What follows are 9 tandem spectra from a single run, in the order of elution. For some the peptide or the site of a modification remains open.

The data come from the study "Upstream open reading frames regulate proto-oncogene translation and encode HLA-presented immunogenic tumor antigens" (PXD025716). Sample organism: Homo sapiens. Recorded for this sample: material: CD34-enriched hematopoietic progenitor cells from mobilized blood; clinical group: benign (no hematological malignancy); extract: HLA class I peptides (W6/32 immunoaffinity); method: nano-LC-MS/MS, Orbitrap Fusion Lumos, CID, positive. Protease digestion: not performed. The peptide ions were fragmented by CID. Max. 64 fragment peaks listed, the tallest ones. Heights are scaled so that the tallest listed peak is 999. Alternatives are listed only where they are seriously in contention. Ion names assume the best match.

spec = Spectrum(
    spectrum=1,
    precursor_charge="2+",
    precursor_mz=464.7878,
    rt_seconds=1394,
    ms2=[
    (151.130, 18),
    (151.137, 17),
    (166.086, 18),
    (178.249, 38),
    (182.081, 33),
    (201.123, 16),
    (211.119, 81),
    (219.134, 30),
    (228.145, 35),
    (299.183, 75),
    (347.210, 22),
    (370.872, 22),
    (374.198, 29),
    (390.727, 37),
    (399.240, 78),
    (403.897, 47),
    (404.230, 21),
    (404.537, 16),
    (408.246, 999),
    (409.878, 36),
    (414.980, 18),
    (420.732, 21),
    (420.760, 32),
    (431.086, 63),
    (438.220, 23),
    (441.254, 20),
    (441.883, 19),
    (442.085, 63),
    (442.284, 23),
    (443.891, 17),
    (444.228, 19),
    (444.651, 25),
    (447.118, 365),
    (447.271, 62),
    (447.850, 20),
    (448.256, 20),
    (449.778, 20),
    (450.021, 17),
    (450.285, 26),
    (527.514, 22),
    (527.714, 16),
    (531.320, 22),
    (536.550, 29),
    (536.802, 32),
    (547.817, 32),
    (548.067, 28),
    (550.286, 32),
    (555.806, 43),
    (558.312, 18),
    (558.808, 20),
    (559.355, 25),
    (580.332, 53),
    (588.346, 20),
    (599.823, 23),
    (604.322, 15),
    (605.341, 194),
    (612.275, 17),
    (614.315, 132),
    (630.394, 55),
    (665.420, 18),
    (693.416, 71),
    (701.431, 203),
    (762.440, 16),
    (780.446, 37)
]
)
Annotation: y7 = 701.43, b2-NH3 = 211.12, b8²⁺ = 399.24, b3 = 299.18, b7-NH3 = 693.42, y6 = 630.39, b6-NH3 = 580.33, b8-NH3 = 780.45, b8-NH3²⁺ = 390.73, b2 = 228.15, y8-NH3²⁺ = 420.76, y2 = 219.13, y5 = 559.36, b7-NH3²⁺ = 347.21, b5 = 441.25, y2-H2O = 201.12
Matches:
* ARAAARLSL, probability 98%
Species: Homo sapiens

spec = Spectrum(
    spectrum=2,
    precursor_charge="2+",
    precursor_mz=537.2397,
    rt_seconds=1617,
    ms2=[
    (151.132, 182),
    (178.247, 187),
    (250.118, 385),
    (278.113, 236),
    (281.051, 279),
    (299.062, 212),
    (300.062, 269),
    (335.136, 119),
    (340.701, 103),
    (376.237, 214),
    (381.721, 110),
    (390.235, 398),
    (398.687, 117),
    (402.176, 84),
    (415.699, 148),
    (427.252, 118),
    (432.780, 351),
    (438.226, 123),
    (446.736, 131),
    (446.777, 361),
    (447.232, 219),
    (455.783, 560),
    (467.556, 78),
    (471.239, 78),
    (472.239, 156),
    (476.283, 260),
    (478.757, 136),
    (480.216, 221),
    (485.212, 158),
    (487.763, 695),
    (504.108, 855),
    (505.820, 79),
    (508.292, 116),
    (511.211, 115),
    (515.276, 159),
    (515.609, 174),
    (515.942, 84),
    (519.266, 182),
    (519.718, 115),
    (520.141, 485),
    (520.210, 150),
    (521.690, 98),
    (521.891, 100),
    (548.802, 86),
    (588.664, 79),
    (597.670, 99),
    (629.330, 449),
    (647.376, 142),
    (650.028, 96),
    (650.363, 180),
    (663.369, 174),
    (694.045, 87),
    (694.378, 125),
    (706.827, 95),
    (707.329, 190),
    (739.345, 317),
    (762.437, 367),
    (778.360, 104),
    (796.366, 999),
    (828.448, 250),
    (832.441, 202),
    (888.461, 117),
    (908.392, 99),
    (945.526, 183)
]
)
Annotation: y8 = 796.37, a2 = 250.12, y7 = 739.35, b2 = 278.11, y9²⁺ = 480.22, b3 = 335.14, y8²⁺ = 398.69, y8-H2O = 778.36, b9 = 908.39, b8-H2O²⁺ = 402.18
Matches:
* NYGPM[Oxidation]KGGSF, probability 99%
Species: Homo sapiens

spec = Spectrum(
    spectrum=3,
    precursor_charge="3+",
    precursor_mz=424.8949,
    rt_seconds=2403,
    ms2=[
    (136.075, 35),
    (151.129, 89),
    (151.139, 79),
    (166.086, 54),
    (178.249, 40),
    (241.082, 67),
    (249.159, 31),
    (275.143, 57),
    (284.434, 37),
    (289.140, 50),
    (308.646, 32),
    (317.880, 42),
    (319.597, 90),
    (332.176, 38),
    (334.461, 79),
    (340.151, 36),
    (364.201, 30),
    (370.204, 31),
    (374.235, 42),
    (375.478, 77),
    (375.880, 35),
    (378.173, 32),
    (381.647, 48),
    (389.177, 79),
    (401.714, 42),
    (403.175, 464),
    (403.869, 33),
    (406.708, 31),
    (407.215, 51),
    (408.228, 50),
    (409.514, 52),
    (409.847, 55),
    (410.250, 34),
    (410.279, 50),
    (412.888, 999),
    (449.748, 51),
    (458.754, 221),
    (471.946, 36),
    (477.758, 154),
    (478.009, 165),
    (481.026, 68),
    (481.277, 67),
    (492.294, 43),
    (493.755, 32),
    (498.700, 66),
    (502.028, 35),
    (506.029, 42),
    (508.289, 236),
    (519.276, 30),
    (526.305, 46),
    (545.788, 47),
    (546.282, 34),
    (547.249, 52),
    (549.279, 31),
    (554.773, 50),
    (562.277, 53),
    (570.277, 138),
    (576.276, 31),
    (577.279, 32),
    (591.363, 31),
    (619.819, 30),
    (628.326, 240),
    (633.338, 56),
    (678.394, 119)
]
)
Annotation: y9²⁺ = 508.29, y8²⁺ = 458.75, y6 = 678.39, b2-NH3 = 241.08, y1 = 166.09, y8-H2O²⁺ = 449.75, b5-H2O²⁺ = 289.14, y7²⁺ = 408.23, b10-NH3²⁺ = 545.79, y4 = 492.29, b3-NH3 = 340.15, b5-H2O = 577.28, y5 = 591.36
Matches:
* QEVTHSVRIGF, probability 99%
Species: Homo sapiens

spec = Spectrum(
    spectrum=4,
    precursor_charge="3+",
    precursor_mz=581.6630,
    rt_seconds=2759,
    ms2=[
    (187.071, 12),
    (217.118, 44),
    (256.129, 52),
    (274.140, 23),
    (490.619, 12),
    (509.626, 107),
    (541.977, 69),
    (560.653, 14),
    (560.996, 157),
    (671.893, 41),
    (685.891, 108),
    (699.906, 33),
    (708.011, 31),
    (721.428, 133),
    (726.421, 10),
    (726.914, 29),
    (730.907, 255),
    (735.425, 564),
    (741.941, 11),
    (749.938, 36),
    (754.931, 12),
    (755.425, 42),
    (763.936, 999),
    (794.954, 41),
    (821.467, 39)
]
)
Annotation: b14²⁺ = 763.94, b13²⁺ = 735.43, y13²⁺ = 730.91, b12²⁺ = 685.89, y3-H2O = 256.13, y2 = 217.12, b14-NH3²⁺ = 755.43, y14²⁺ = 794.95, b13-NH3²⁺ = 726.91, y3 = 274.14, b14-H2O²⁺ = 754.93, b13-H2O²⁺ = 726.42
Matches:
* GPKPLFRRMSSLVGPT, probability 90%
Species: Homo sapiens

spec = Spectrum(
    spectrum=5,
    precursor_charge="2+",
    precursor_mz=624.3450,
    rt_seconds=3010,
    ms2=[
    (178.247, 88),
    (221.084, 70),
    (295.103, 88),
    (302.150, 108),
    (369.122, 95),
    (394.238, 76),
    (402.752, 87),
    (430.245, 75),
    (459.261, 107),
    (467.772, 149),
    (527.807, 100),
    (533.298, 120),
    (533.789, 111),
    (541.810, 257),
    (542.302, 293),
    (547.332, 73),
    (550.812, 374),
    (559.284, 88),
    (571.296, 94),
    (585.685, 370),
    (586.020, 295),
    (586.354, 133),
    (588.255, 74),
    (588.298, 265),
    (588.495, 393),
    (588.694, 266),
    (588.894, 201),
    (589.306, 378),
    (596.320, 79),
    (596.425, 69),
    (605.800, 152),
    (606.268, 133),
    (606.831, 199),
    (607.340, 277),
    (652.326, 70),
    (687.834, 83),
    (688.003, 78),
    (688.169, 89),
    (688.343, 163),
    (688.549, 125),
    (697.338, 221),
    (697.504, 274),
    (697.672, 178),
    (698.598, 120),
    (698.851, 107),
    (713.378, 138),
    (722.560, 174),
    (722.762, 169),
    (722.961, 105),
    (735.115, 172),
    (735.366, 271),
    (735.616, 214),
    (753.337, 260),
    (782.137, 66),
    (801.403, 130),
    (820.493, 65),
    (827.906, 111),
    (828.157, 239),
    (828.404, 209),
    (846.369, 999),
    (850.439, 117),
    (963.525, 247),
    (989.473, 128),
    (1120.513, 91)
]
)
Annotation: b8²⁺ = 541.81, y7 = 963.53, b7-NH3²⁺ = 467.77, y5 = 713.38, b8-NH3²⁺ = 533.30, y6 = 850.44, b6²⁺ = 402.75, b6-NH3²⁺ = 394.24
Matches:
* QRIHLRFMF, probability 90%
Species: Homo sapiens

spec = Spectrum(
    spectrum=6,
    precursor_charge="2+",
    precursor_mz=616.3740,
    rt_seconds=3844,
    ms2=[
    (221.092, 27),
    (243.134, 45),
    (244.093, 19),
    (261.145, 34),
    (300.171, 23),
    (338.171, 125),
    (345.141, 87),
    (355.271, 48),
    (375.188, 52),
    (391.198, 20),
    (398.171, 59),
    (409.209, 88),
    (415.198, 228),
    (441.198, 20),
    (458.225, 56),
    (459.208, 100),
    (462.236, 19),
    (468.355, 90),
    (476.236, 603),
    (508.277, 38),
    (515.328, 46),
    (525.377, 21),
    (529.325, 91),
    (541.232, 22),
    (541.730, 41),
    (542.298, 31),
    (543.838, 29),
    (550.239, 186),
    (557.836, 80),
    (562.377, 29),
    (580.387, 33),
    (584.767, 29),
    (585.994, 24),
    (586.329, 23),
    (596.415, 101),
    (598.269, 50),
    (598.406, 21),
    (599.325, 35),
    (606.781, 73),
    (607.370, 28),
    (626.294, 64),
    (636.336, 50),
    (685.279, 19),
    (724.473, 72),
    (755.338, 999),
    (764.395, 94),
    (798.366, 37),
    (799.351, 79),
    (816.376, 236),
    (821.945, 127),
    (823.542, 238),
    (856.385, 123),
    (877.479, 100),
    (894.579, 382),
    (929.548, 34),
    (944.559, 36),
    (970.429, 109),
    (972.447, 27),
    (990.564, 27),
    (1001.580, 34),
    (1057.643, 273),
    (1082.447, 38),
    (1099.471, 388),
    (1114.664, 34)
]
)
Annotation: b10 = 894.58, b11 = 1057.64, b9 = 823.54, y3 = 338.17, b6 = 596.42, y10 = 877.48, y9 = 764.40, b11²⁺ = 529.33, b4 = 468.36, y4 = 409.21, b12²⁺ = 557.84, b8 = 724.47, y7 = 636.34, b3 = 355.27, y5 = 508.28, b12 = 1114.66, parent-H2O²⁺ = 607.37, y11 = 990.56, b5 = 525.38, y4-H2O = 391.20
Matches:
* KLLLGAGAVAYGV, probability 99%
Species: Homo sapiens
Looks chimeric with: WLDPNETNEI, charge 2, m/z 615.78; its peaks: y2 = 261.15, b2 = 300.17, y3 = 375.19, b3 = 415.20, y4 = 476.24, b5 = 626.29, b6 = 755.34, y7 = 816.38, b7 = 856.39, b8 = 970.43, b9 = 1099.47

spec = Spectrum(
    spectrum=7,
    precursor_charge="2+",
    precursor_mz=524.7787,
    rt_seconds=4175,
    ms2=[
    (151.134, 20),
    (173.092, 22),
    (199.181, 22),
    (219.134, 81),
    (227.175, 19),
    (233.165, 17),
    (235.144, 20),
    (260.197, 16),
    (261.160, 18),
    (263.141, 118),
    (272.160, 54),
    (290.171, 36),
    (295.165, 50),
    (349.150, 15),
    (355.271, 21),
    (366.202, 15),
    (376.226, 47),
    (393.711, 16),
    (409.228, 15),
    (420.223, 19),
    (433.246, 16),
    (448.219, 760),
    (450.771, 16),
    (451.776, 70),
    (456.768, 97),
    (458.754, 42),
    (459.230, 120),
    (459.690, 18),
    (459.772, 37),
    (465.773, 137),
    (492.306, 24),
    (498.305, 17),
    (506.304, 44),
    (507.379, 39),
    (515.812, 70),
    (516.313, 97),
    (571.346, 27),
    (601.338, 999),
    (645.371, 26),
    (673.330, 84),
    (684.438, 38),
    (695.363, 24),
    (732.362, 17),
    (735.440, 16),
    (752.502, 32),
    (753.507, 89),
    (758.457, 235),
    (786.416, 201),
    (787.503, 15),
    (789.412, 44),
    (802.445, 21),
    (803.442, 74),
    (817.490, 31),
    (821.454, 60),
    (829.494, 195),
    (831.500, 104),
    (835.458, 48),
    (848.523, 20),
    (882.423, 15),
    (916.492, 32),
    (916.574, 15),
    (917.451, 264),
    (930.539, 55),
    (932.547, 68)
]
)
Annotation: y5 = 601.34, b4 = 448.22, b8 = 917.45, b7 = 786.42, b2 = 263.14, b6 = 673.33, y3 = 376.23, a2 = 235.14, a4 = 420.22, int(YGQ) = 349.15
Matches:
* VYGQPQLML, probability 99%
Species: Homo sapiens
Looks chimeric with: LLDRFLATV, charge 2, m/z 524.31; its peaks: y2 = 219.13, b2 = 227.18, y3 = 290.17, b4 = 498.31, b5 = 645.37, b6 = 758.46, y7 = 821.45, b7 = 829.49, b8 = 930.54

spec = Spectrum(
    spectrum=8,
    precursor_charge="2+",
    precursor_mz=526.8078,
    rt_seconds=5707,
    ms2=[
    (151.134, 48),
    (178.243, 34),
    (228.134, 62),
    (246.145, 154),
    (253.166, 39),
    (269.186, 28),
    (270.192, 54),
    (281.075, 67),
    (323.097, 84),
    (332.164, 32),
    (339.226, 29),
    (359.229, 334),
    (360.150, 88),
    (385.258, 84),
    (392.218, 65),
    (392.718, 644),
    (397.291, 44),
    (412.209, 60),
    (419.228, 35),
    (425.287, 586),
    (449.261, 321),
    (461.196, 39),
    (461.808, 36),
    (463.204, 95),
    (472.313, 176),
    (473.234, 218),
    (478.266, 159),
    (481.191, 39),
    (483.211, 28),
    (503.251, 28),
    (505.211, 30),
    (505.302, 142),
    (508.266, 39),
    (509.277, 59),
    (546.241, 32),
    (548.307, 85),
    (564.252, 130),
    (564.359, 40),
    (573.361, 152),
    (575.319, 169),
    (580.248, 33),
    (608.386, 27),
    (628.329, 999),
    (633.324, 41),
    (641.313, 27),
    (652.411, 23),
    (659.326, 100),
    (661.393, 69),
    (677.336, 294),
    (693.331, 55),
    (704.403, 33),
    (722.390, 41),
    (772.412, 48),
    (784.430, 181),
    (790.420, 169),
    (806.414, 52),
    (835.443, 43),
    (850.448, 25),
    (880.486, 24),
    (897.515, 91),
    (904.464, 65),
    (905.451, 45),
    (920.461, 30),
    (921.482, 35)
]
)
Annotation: no ion series assigned
Matches: no peptide assigned

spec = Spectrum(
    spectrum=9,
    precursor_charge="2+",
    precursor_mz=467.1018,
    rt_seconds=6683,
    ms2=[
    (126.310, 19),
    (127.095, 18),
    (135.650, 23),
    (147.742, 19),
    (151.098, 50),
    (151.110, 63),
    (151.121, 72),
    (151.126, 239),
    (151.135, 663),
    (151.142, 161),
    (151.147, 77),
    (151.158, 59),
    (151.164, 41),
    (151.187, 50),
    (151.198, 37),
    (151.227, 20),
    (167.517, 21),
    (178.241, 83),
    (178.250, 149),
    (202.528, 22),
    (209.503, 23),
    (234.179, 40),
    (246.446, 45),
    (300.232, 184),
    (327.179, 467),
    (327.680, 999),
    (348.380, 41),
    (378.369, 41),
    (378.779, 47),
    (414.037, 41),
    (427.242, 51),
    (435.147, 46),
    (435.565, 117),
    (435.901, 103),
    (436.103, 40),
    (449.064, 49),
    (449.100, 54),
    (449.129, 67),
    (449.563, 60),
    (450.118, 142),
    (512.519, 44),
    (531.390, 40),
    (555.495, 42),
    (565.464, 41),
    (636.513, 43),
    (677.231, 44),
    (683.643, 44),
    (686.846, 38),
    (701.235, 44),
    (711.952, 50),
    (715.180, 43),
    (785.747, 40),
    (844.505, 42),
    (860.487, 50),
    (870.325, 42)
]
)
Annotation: no ion series assigned
Matches: none found